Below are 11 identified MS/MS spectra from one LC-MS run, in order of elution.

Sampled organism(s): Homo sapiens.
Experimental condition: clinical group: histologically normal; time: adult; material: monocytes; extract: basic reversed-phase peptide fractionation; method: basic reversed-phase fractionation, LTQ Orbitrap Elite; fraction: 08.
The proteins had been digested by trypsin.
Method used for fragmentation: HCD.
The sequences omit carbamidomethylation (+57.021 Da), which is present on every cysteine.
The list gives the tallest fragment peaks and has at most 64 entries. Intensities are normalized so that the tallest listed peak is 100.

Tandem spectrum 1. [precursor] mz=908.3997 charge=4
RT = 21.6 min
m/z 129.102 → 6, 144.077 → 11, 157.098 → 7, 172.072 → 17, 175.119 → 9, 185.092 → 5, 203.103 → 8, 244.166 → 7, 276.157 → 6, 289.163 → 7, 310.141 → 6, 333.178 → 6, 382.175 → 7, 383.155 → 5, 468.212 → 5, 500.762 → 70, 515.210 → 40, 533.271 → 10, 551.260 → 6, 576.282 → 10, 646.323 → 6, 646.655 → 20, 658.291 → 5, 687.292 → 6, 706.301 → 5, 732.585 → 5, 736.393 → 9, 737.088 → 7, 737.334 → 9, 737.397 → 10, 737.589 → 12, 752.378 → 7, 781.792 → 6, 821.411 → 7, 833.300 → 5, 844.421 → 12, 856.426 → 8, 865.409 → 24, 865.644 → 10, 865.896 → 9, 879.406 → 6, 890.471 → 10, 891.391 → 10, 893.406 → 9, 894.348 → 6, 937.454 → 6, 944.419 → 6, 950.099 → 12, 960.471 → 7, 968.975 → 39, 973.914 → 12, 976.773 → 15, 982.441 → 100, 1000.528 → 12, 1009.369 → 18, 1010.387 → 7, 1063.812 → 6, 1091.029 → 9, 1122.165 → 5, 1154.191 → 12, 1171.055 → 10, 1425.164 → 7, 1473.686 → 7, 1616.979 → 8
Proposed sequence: (+43.01)-QPSSQDPPDASHCEDPQAHTVTSDPVRDTQER
How sure: good, 90%
Mods: carbamylation on the N-terminus
Formula: C145H224N48O60S
Error: +0.7 ppm
Species: Homo sapiens
Interpreted peaks: y26 3+ = 982.441, y8 2+ = 500.762, int. PSSQD = 515.210, y17 2+ = 968.975, b1 = 172.072, y8 = 1000.528, y25 3+ = 950.099, a1 = 144.077, y31 4+ = 865.644, y4 = 533.271, y20 2+ = 1171.055, y19 2+ = 1091.029, y1 = 175.119, y31 4+ iso1 = 865.896, y15 2+ = 856.426, y13 2+ = 752.378, int. PS-CO = 157.098, y17-NH3 2+ = 960.471, y17 3+ = 646.323, y23 3+ = 879.406, int. DPP = 310.141, b14-NH3 2+ = 781.792, int. PS = 185.092, int. PPDAS = 468.212

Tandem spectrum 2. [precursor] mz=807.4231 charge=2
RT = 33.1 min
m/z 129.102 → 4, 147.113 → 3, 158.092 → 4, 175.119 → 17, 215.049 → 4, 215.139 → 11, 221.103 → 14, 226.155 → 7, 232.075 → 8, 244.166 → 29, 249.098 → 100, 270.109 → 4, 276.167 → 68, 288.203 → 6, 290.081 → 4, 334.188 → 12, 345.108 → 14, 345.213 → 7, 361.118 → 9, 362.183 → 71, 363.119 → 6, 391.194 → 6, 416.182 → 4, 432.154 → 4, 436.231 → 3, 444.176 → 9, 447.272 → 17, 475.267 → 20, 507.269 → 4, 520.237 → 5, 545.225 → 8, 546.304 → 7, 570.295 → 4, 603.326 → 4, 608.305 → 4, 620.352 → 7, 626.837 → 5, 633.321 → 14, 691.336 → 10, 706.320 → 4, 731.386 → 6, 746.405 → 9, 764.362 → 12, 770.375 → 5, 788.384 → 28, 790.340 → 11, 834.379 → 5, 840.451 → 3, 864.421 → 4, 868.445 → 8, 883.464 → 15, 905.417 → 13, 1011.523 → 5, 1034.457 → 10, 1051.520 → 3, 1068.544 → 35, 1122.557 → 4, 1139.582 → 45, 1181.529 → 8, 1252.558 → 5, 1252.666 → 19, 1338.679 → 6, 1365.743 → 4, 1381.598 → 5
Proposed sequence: (-17.03)-QHIIAGQHILEDTR
How sure: firm, 99%
Mods: cyclisation to pyroglutamate on the N-terminus
Formula: C70H112N22O22
Error: -0.3 ppm
Species: Homo sapiens
Interpreted peaks: b2 = 249.098, b3 = 362.183, y2 = 276.167, y10 = 1139.582, y9 = 1068.544, b4 = 475.267, y11 = 1252.666, a4 = 447.272, y1 = 175.119, y7 = 883.464, y5 = 633.321, a2 = 221.103, a3 = 334.188, y6 = 746.405, b8 = 868.445, b5 = 546.304, b12 = 1338.679, y3 = 391.194, b7 = 731.386, y4 = 520.237, y8 = 1011.523, y11 2+ = 626.837, y12 = 1365.743, y10-NH3 = 1122.557, y10 2+ = 570.295, b6 = 603.326, y1-NH3 = 158.092, a8 = 840.451, int. GQHI = 436.231, y9-NH3 = 1051.520
Probably mixed in: ACEAFEAQECERI (2+), giving b2 = 232.075, y2 = 288.203, b3 = 361.118, b4 = 432.154, y5 = 706.320, y6 = 834.379, y7 = 905.417, y8 = 1034.457, y9 = 1181.529, y10 = 1252.558, y11 = 1381.598

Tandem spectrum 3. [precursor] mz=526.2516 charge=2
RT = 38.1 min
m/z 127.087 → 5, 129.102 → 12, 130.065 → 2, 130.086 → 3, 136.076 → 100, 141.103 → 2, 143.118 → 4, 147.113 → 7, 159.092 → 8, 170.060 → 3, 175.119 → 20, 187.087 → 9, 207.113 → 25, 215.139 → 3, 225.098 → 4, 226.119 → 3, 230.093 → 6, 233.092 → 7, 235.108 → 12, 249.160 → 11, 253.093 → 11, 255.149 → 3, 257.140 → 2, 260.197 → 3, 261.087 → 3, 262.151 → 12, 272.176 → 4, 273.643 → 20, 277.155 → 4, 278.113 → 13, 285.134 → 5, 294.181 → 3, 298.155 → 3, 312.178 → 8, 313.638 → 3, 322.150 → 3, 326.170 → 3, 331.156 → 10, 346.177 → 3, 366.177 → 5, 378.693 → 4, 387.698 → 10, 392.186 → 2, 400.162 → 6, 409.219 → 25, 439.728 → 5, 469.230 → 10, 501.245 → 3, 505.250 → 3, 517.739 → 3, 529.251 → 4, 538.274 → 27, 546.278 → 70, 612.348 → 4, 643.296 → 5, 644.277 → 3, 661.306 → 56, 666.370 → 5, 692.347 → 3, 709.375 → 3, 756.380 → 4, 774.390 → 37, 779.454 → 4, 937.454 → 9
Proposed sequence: (+43.01)-AYLDHFSR
How sure: firm, 99%
Mods: carbamylation on the N-terminus
Formula: C47H66N14O14
Error: +0.3 ppm
Species: Homo sapiens
Interpreted peaks: Y immonium = 136.076, y4 = 546.278, y5 = 661.306, y6 = 774.390, int. FS-CO = 207.113, y3 = 409.219, y1 = 175.119, y4 2+ = 273.643, b2 = 278.113, y2 = 262.151, int. FS = 235.108, int. YL-CO = 249.160, int. DH = 253.093, y6 2+ = 387.698, y7 2+ = 469.230, y5 2+ = 331.156, y7 = 937.454, int. DHF = 400.162, int. LDH = 366.177, int. HF = 285.134, y6-H2O 2+ = 378.693, int. YL = 277.155, int. DH-CO = 225.098, y4-NH3 = 529.251, y6-H2O = 756.380, y5-NH3 = 644.277, p-NH3 2+ = 517.739, int. HF-CO = 257.140

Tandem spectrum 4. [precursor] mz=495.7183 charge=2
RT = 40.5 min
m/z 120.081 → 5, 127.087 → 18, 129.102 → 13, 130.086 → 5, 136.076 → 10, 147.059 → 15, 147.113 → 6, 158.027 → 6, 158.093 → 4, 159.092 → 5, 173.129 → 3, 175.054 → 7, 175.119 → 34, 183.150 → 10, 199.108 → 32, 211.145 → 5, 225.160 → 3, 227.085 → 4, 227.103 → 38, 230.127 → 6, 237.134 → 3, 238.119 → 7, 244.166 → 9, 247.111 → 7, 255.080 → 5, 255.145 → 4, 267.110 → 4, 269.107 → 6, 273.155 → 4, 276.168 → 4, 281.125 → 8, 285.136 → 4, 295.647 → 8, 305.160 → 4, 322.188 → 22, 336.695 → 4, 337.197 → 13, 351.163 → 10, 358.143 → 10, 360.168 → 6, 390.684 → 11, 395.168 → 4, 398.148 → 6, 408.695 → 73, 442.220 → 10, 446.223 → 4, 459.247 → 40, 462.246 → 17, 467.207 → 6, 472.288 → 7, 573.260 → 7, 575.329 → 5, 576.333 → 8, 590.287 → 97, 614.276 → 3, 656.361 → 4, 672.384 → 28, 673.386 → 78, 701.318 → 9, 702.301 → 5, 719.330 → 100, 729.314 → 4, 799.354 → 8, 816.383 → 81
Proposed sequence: (+43.01)-MPEMHFR
How sure: firm, 99%
Mods: carbamylation on the N-terminus
Formula: C42H63N13O11S2
Error: +0.9 ppm
Species: Homo sapiens
Interpreted peaks: y5 = 719.330, y4 = 590.287, y6 = 816.383, y6 2+ = 408.695, y3 = 459.247, int. PE = 227.103, y1 = 175.119, int. PE-CO = 199.108, y2 = 322.188, a1 = 147.059, y3-NH3 = 442.220, y5-H2O 2+ = 351.163, int. PEM = 358.143, y5-H2O = 701.318, y4 2+ = 295.647, y6-NH3 = 799.354, y4-NH3 = 573.260, b1 = 175.054, int. MH = 269.107, y5 2+ = 360.168, int. EMH = 398.148, y5-NH3 = 702.301, F immonium = 120.081, y2-NH3 = 305.160, y1-NH3 = 158.093, int. HF = 285.136

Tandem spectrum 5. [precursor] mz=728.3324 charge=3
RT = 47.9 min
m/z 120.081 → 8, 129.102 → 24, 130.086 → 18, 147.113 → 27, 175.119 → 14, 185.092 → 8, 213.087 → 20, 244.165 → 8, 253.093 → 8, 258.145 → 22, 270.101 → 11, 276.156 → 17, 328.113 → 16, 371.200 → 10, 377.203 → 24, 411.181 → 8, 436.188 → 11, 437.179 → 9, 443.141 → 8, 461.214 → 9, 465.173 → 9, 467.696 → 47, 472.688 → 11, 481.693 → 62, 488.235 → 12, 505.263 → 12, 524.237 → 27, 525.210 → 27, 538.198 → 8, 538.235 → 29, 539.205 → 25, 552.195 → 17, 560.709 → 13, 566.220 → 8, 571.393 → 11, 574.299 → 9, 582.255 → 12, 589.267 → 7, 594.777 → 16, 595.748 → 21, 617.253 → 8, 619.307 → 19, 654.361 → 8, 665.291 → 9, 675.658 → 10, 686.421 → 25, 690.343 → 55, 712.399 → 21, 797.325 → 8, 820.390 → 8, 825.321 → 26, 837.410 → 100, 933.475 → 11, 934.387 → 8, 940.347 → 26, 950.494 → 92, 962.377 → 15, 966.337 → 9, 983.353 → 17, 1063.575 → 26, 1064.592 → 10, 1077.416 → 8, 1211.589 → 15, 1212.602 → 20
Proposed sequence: (+43.01)-DPDDHTVCHLLFANQTEK
How sure: firm, 99%
Mods: carbamylation on the N-terminus
Formula: C92H139N27O33S
Error: +0.2 ppm
Species: Homo sapiens
Interpreted peaks: y7 = 837.410, y8 = 950.494, y6 = 690.343, y1 = 147.113, y9 = 1063.575, y1-H2O = 129.102, y3 = 377.203, y2-H2O = 258.145, int. PD = 213.087, y5 = 619.307, y1-NH3 = 130.086, y2 = 276.156, b8 = 983.353, int. PDD = 328.113, b9 2+ = 560.709, y4 = 505.263, y4-NH3 = 488.235, y8-NH3 = 933.475, y17 3+ = 675.658, int. PDDHTV = 665.291, int. FANQ = 461.214, int. PDDH = 465.173, int. PDDHT = 566.220, F immonium = 120.081, int. CHL = 411.181, b10 2+ = 617.253, int. PD-CO = 185.092, int. DH = 253.093, y7-NH3 = 820.390

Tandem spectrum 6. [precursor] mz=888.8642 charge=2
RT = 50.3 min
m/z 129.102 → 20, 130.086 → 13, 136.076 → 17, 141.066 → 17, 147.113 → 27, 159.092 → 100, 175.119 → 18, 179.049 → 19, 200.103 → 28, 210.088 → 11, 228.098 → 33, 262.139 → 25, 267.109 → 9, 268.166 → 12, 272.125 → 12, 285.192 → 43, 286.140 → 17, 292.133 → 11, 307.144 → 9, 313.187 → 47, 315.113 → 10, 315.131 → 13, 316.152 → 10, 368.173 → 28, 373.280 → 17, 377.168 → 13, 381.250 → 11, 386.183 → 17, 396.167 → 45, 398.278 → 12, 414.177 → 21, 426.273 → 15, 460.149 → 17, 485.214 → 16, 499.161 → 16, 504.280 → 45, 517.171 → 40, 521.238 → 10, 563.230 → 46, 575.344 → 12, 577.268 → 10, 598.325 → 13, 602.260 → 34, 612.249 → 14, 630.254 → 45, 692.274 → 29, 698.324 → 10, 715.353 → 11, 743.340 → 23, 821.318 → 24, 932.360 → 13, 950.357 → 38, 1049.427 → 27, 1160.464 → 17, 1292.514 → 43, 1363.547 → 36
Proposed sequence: (+43.01)-PSWADQVEEEGEDDK
How sure: firm, 99%
Mods: carbamylation on the N-terminus
Formula: C73H105N19O33
Error: +0.9 ppm
Species: Homo sapiens
Interpreted peaks: W immonium = 159.092, y5 = 563.230, b3-H2O = 396.167, y11 = 1292.514, y8 = 950.357, y12 = 1363.547, b2 = 228.098, y6 = 692.274, a2 = 200.103, y9 = 1049.427, y1 = 147.113, y2 = 262.139, y7 = 821.318, b3 = 414.177, y1-H2O = 129.102, b1 = 141.066, a3 = 386.183, y10-NH3 = 1160.464, b4 = 485.214, y3 = 377.168, int. ADQ = 315.131, y1-NH3 = 130.086, b2-H2O = 210.088

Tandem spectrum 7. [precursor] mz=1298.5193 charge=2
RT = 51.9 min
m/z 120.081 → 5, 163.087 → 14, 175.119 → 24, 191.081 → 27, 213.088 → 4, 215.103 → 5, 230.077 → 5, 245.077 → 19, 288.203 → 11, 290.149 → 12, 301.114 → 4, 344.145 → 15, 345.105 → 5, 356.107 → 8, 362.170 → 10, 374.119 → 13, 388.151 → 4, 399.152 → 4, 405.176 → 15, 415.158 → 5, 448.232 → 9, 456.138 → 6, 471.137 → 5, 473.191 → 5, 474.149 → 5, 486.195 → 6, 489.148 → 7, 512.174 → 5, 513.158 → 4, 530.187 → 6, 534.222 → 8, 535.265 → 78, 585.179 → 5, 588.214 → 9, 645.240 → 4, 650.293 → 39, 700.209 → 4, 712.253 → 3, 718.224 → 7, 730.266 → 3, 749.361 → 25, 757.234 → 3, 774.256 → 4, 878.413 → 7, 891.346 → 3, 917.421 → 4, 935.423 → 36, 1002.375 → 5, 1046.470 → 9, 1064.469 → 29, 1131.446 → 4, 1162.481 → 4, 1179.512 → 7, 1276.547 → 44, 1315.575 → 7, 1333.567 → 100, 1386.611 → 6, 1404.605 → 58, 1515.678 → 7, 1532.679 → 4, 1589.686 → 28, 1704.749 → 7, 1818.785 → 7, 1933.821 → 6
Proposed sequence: (+43.01)-FVDEEDGGDGQAGPDEGEVDSCLR
How sure: firm, 99%
Mods: carbamylation on the N-terminus
Formula: C103H154N30O47S
Error: -2.4 ppm
Species: Homo sapiens
Interpreted peaks: y12 = 1333.567, y4 = 535.265, y13 = 1404.605, y11 = 1276.547, y5 = 650.293, y8 = 935.423, y9 = 1064.469, y15 = 1589.686, b1 = 191.081, y6 = 749.361, y1 = 175.119, int. DE = 245.077, int. VDE = 344.145, b3 = 405.176, a1 = 163.087, int. DEE = 374.119, b2 = 290.149, y2 = 288.203, y3 = 448.232, b4 = 534.222, int. DEE-H2O = 356.107, int. DEED = 489.148, F immonium = 120.081, int. DGG = 230.077, int. VD = 215.103, int. DGGD = 345.105, int. VDEE = 473.191, y8-H2O = 917.421, int. DGQ = 301.114, int. GPDE = 399.152, int. PD = 213.088

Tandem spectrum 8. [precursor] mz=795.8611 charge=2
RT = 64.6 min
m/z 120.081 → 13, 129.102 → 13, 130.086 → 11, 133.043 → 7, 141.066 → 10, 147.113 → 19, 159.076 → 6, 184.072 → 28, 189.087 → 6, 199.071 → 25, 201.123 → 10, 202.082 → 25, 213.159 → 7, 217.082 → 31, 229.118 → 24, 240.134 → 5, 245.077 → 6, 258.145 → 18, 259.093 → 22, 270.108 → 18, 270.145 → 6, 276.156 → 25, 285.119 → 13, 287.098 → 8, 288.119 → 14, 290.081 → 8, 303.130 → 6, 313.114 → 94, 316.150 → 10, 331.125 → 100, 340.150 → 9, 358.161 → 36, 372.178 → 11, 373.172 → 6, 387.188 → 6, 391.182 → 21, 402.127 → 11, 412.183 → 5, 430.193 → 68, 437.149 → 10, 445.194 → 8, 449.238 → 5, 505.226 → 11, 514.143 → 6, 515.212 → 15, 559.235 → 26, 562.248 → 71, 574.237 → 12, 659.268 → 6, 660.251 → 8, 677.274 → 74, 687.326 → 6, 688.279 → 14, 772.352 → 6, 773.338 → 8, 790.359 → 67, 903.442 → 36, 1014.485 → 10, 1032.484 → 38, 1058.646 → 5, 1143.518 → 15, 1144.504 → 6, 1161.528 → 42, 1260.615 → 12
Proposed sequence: (+43.01)-ASEVEEILDGNDEK
How sure: firm, 99%
Mods: carbamylation on the N-terminus
Formula: C64H103N17O30
Error: +1.2 ppm
Species: Homo sapiens
Interpreted peaks: b3 = 331.125, b3-H2O = 313.114, y6 = 677.274, y5 = 562.248, b4 = 430.193, y7 = 790.359, y10 = 1161.528, y9 = 1032.484, y8 = 903.442, int. EVE = 358.161, int. SE = 217.082, b2-H2O = 184.072, b5 = 559.235, y2 = 276.156, int. SE-H2O = 199.071, b2 = 202.082, int. EV = 229.118, int. EE = 259.093, y3 = 391.182, y1 = 147.113, y2-H2O = 258.145, y10-H2O = 1143.518, b6 = 688.279, y1-H2O = 129.102, y4 = 505.226, int. DGND = 402.127, int. EEI = 372.178, y1-NH3 = 130.086, int. EV-CO = 201.123, int. SEV = 316.150, int. EVE-H2O = 340.150, int. SEVE = 445.194, y6-NH3 = 660.251, y7-NH3 = 773.338, int. DGN = 287.098, int. DE = 245.077, a3 = 303.130, y3-H2O = 373.172, y10-NH3 = 1144.504, y7-H2O = 772.352, int. SE-CO = 189.087, y6-H2O = 659.268, b4-H2O = 412.183

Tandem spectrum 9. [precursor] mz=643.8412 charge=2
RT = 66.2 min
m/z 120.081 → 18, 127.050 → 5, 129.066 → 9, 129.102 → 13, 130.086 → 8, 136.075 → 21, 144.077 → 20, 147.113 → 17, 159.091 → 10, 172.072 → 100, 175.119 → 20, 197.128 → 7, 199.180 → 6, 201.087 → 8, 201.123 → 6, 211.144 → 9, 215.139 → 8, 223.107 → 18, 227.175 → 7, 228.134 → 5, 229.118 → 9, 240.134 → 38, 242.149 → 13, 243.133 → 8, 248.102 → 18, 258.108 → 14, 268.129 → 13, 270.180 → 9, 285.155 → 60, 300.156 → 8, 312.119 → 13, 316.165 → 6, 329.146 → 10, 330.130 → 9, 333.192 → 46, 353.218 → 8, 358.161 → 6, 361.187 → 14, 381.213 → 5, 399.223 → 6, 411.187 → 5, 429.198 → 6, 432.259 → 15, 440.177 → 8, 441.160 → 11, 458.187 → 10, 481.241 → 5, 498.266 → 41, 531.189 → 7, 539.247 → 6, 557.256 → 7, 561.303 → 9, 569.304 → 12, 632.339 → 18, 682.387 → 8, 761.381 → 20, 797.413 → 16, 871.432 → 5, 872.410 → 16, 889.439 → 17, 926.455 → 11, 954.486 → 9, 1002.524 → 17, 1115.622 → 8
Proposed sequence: (+43.01)-QLLQEAEVWK
How sure: firm, 99%
Mods: carbamylation on the N-terminus
Formula: C58H91N15O18
Error: +0.9 ppm
Interpreted peaks: b1 = 172.072, b2 = 285.155, y2 = 333.192, y6 = 761.381, a1 = 144.077, y5 = 632.339, y7 = 889.439, y8 = 1002.524, y1 = 147.113, y7-NH3 = 872.410, y3 = 432.259, int. QE = 258.108, int. LQ = 242.149, int. EAE-H2O = 312.119, b2-NH3 = 268.129, y1-H2O = 129.102, int. QEAE = 458.187, W immonium = 159.091, int. QEA = 329.146, b8 = 954.486, y4 = 561.303, int. EAE = 330.130, int. EV = 229.118, int. AEV = 300.156, int. EA = 201.087, y1-NH3 = 130.086, int. LL = 227.175, int. EAEV = 429.198, y2-NH3 = 316.165, int. EV-CO = 201.123, int. LL-CO = 199.180, y7-H2O = 871.432, b3-NH3 = 381.213

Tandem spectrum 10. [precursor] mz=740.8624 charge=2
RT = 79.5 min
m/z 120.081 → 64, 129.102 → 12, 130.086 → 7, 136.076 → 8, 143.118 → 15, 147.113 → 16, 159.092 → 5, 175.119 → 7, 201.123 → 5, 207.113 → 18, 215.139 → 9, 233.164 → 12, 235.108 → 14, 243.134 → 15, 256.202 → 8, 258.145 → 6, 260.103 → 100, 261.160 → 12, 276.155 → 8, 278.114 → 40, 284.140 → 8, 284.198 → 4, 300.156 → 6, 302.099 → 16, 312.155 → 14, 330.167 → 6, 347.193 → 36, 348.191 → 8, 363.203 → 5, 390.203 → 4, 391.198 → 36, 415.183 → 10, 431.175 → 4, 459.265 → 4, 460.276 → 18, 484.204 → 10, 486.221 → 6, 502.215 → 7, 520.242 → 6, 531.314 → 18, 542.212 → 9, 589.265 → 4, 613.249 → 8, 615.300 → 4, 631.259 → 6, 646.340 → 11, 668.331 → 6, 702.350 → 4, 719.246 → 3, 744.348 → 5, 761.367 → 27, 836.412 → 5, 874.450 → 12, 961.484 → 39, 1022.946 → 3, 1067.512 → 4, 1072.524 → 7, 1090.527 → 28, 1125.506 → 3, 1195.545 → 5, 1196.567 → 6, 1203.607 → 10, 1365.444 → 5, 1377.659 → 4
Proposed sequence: (+43.01)-SFLESIDDALAEK
How sure: firm, 99%
Mods: carbamylation on the N-terminus
Formula: C64H101N15O25
Error: +0.6 ppm
Species: Homo sapiens
Interpreted peaks: b2-H2O = 260.103, F immonium = 120.081, b2 = 278.114, y9 = 961.484, b3 = 391.198, y3 = 347.193, y10 = 1090.527, y7 = 761.367, y5 = 531.314, y4 = 460.276, int. DDA = 302.099, y1 = 147.113, int. LE = 243.134, y8 = 874.450, int. FL-CO = 233.164, y1-H2O = 129.102, int. FL = 261.160, y6 = 646.340, y11 = 1203.607, int. IDDA = 415.183, int. LE-CO = 215.139, y2 = 276.155, y10-H2O = 1072.524, y1-NH3 = 130.086, y2-H2O = 258.145, int. DAL = 300.156, y3-NH3 = 330.167, b4 = 520.242, int. SI = 201.123, y7-NH3 = 744.348, a3 = 363.203, int. FLE = 390.203, b5-H2O = 589.265, int. SIDD = 431.175, b6-H2O = 702.350

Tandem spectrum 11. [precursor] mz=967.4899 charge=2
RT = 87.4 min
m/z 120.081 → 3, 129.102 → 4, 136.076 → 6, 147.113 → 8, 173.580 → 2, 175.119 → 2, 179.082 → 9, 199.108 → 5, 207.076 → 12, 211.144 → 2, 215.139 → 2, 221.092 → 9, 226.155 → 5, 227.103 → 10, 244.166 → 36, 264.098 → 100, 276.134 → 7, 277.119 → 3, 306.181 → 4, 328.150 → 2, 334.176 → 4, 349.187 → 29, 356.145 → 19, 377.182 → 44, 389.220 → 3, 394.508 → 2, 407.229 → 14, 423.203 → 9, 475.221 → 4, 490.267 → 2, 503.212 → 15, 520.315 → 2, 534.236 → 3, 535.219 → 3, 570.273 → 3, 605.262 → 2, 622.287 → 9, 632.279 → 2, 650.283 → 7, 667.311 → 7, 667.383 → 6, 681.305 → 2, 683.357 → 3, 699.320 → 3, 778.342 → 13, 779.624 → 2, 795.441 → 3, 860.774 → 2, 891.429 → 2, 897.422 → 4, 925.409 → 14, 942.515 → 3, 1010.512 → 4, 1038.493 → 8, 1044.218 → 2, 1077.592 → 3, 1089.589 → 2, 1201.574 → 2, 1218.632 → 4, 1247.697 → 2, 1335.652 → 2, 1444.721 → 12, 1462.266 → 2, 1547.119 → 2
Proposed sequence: (+43.01)-YGLIPEEFFQFLYPK
How sure: firm, 99%
Mods: carbamylation on the N-terminus
Formula: C97H132N18O24
Error: -0.5 ppm
Species: Homo sapiens
Interpreted peaks: b2 = 264.098, b3 = 377.182, y2 = 244.166, a3 = 349.187, int. PEE = 356.145, int. PEEF = 503.212, y3 = 407.229, int. PEEFFQ = 778.342, b1 = 207.076, y11 = 1444.721, int. PE = 227.103, int. FFQ = 423.203, a1 = 179.082, y1 = 147.113, int. FQ = 276.134, int. PEEFF = 650.283, Y immonium = 136.076, y5 = 667.383, int. PE-CO = 199.108, y2-H2O = 226.155, y1-H2O = 129.102, y9 = 1218.632, F immonium = 120.081, y7 = 942.515, y3-H2O = 389.220, int. FFQF = 570.273, y6 = 795.441, int. EF = 277.119, y4 = 520.315, int. IP = 211.144, b4 = 490.267